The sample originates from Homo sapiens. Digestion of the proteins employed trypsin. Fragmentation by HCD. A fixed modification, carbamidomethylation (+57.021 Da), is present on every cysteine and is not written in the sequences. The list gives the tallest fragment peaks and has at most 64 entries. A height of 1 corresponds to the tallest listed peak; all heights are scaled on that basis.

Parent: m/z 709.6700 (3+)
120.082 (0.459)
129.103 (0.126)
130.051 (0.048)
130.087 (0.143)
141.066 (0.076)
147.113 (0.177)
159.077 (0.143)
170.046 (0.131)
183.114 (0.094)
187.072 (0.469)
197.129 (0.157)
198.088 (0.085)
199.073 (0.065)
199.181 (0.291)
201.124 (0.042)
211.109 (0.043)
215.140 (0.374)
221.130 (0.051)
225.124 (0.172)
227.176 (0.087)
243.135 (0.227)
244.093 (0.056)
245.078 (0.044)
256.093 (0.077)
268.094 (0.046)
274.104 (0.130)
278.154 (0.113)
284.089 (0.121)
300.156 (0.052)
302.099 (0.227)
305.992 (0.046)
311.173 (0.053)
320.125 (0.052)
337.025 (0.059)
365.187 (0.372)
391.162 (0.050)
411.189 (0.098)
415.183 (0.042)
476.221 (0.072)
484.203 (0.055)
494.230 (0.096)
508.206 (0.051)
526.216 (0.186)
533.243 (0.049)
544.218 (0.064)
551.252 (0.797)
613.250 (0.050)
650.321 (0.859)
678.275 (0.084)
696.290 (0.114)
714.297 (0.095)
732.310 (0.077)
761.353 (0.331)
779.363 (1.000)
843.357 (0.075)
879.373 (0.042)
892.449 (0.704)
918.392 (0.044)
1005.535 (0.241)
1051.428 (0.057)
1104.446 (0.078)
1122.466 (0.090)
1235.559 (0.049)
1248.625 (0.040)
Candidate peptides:
#1 ELGEDSTFGN[+0.9840]ALIEVGESMK, probability 0.98
Modified residues: deamidation on N10 | Elemental formula: C90H143N21O36S | Calculated monoisotopic mass: 2125.9725 Da | Precursor mass error: +7.3 ppm | Matched intensity: 86% | Backbone bonds with an ion: 14 of 19 | From protein: Endophilin-A3 (SH3GL3, Q99963) | Protein positions: 103-122 | Organism: Homo sapiens | Order not shown by the fragments: E1-L2, E4-T7, G9-N10
Interpreted peaks:
120.082 (0.459) "F immonium"
129.103 (0.126) "y1-H2O"
130.051 (0.048) "?"
130.087 (0.143) "y1-NH3"
141.066 (0.076) "?"
147.113 (0.177) "y1"
159.077 (0.143) "internal-GE-CO"
170.046 (0.131) "?"
183.114 (0.094) "?"
187.072 (0.469) "internal-GE"
197.129 (0.157) "?"
198.088 (0.085) "?"
199.073 (0.065) "?"
199.181 (0.291) "internal-LI-CO"
201.124 (0.042) "?"
211.109 (0.043) "?"
215.140 (0.374) "a2"
221.130 (0.051) "?"
225.124 (0.172) "b2-H2O"
227.176 (0.087) "internal-LI"
243.135 (0.227) "b2"
244.093 (0.056) "internal-GN[+0.9840]A"
245.078 (0.044) "internal-ED"
256.093 (0.077) "internal-GES-H2O"
268.094 (0.046) "?"
274.104 (0.130) "internal-GES"
278.154 (0.113) "y2"
284.089 (0.121) "internal-GED-H2O"
300.156 (0.052) "b3"
302.099 (0.227) "internal-GED"
305.992 (0.046) "?"
311.173 (0.053) "?"
320.125 (0.052) "internal-FGN[+0.9840]"
337.025 (0.059) "?"
365.187 (0.372) "y3"
391.162 (0.050) "internal-FGN[+0.9840]A"
411.189 (0.098) "b4-H2O"
415.183 (0.042) "internal-LGED"
476.221 (0.072) "y4-H2O"
484.203 (0.055) "?"
494.230 (0.096) "y4"
508.206 (0.051) "?"
526.216 (0.186) "b5-H2O"
533.243 (0.049) "y5-H2O"
544.218 (0.064) "?"
551.252 (0.797) "y5"
613.250 (0.050) "b6-H2O"
650.321 (0.859) "y6"
678.275 (0.084) "?"
696.290 (0.114) "?"
714.297 (0.095) "b7-H2O"
732.310 (0.077) "b7"
761.353 (0.331) "y7-H2O"
779.363 (1.000) "y7"
843.357 (0.075) "?"
879.373 (0.042) "b8"
892.449 (0.704) "y8"
918.392 (0.044) "b9-H2O"
1005.535 (0.241) "y9"
1051.428 (0.057) "b10"
1104.446 (0.078) "b11-H2O"
1122.466 (0.090) "b11"
1235.559 (0.049) "b12"
1248.625 (0.040) "y12"